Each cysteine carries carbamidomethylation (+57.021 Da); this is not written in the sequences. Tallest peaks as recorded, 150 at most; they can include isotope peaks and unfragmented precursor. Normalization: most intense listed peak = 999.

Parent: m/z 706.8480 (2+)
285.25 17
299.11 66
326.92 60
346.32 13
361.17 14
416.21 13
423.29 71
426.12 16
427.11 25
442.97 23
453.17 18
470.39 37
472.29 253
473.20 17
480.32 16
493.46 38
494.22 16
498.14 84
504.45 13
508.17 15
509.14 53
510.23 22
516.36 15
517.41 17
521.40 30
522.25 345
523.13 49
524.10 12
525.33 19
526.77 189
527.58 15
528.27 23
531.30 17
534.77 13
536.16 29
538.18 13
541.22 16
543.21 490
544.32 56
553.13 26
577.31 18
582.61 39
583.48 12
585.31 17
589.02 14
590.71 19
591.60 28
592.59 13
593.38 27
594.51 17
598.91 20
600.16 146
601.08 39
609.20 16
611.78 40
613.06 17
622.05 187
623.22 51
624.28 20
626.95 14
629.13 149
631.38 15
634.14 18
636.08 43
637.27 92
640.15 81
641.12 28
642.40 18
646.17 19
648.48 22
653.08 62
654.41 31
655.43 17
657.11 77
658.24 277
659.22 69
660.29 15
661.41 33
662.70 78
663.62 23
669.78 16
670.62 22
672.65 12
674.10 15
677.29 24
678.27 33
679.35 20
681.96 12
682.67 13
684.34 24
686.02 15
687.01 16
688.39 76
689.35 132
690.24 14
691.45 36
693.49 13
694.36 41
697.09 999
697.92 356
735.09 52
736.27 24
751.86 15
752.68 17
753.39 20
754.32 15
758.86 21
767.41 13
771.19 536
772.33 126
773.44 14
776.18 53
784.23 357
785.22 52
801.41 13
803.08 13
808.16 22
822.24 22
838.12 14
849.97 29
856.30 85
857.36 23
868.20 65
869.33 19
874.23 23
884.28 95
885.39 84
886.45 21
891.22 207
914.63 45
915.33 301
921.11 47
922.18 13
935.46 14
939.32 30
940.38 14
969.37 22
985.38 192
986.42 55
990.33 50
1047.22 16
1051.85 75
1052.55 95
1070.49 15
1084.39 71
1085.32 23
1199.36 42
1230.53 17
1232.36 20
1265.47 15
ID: VNFHMFDVGGQR(+6.02)
Conf.: 99%
Modifications: a heavy SILAC label on R12
Elemental formula: C56[13C]6H91N19O17S
Error: +3.7 ppm
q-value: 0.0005
Measured neutral mass: 1411.681 Da
Order not shown by the fragments: V1-N2, G9-Q11
Peaks accounted for: {"423.29": "y4", "498.14": "b4", "522.25": "y5", "523.13": "y5 13C", "526.77": "y9²⁺", "600.16": "y10²⁺", "629.13": "b5", "637.27": "y6", "776.18": "b6", "784.23": "y7", "785.22": "y7 13C", "874.23": "b7-NH3", "891.22": "b7", "915.33": "y8", "990.33": "b8", "1052.55": "y9", "1232.36": "b11"}

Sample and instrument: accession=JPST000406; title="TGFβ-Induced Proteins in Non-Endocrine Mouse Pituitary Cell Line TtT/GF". The sample was prepared from Mus musculus. Digestion protease: trypsin. The mass spectrometer used for acquisition was LTQ Orbitrap. Fragment masses are of low resolution, good to about 0.5 m/z.